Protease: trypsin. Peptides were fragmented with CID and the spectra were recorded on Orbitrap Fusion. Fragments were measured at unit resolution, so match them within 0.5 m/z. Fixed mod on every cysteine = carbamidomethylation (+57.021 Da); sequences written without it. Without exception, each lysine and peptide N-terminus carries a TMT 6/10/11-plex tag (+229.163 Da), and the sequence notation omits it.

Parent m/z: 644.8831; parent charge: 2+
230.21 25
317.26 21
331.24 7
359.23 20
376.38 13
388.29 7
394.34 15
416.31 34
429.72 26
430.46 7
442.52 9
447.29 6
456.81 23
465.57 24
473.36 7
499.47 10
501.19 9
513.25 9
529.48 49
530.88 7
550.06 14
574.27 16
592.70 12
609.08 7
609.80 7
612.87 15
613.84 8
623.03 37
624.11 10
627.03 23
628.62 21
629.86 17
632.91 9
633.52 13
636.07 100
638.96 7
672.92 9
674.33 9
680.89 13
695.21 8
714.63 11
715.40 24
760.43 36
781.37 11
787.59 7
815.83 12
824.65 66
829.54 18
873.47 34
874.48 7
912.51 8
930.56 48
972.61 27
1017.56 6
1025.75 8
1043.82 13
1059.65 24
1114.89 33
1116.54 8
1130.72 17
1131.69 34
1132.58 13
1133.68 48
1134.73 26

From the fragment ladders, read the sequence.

The precursor's neutral mass is 1287.752 Da, given m/z 644.8831 and charge 2+.

For the y series, read from the C-terminus and start from water plus a proton (19.018):
y ion 359.23: +340.21 = a gap (residues unknown)
y ion 574.27: +215.04 = perhaps N + T, or Q + S (order unknown)
y ion 760.43: +186.16 = W
y ion 873.47: +113.04 = L/I
y ion 972.61: +99.14 = V
Beyond the last y ion, up to the whole peptide (MH+): 316.15 = S with the terminal +229.16

b series, N-terminal residue first, counted from a proton (1.007):
b1 317.26: +316.25 = S with the terminal +229.16
b2 416.31: +99.05 = V
b3 529.48: +113.17 = L/I
b4 715.40: +185.92 = W
b5 829.54: +114.14 = N
b6 930.56: +101.02 = T
MH+ minus water minus the last b ion: 340.19 = a gap (residues unknown)

Reading, N- to C-terminus: SVLWNT<340.21> (unresolved stretches are given as masses). L is written for L/I.

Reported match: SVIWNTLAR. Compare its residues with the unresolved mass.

Gap 340.21 -> LAR (340.222)
Total: 1287.750 Da calculated, 1287.752 Da from the precursor.

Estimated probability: 0.99
Labelled peaks: [(636.07, "precursor-18^2"), (529.48, "b3"), (930.56, "b6"), (760.43, "y6"), (873.47, "y7"), (416.31, "b2"), (972.61, "y8"), (715.40, "b4"), (317.26, "b1"), (359.23, "y3"), (829.54, "b5"), (574.27, "y5"), (912.51, "b6-18"), (1025.75, "b7-18"), (874.48, "y7 iso1"), (388.29, "a2")]